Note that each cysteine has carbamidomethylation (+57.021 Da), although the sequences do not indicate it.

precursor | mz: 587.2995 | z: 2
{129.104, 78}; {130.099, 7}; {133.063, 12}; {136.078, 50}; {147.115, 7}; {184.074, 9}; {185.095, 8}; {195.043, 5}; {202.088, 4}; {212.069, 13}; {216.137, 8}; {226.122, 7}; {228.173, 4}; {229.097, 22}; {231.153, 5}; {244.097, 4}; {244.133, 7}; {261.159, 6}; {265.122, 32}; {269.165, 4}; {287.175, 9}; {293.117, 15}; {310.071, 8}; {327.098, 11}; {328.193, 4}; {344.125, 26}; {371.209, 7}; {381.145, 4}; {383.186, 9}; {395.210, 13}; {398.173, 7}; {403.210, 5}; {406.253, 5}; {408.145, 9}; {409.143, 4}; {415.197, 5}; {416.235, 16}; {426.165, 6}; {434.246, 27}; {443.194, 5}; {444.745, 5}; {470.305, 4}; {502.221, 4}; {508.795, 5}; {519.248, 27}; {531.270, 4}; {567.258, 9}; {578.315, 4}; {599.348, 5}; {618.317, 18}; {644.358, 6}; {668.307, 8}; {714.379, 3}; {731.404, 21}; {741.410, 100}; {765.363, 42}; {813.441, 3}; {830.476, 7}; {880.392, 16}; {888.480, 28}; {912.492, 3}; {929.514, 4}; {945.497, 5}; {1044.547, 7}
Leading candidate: NNDVLVKEEN (confident)
Mods: none | Monoisotopic mass: 1172.5673 Da | Share of listed intensity explained: 25% | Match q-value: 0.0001 | Protein: Glycine--tRNA ligase alpha subunit (glyQ, A0AAW9JWU7) | Location: 294-303 | Precursor neutral mass: 1172.584 Da
Peaks accounted for: y4 = 519.248 | b3 = 344.125 | b2 = 229.097 | y6 = 731.404 | y5 = 618.317 | b2-NH3 = 212.069 | y1 = 133.063 | b3-NH3 = 327.098 | y7 = 830.476 | b4-NH3 = 426.165 | b4 = 443.194 | y8 = 945.497 | a4 = 415.197 | y2-H2O = 244.097 | int. DVL = 328.193 | int. LVKE = 470.305 | y4-NH3 = 502.221 | y6-NH3 = 714.379 | b8 = 912.492 | y7-NH3 = 813.441
Likely also present: YEDPTGDYGR [z=2] - b2 = 293.117 | y3 = 395.210 | b3 = 408.145 | y5 = 567.258 | y6 = 668.307 | y7 = 765.363 | y8 = 880.392

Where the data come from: Experimental condition: material: bacterial cells; medium: meat simulation medium; time: exponential growth phase. Protease: trypsin. Acquisition: HCD on Q Exactive HF-X.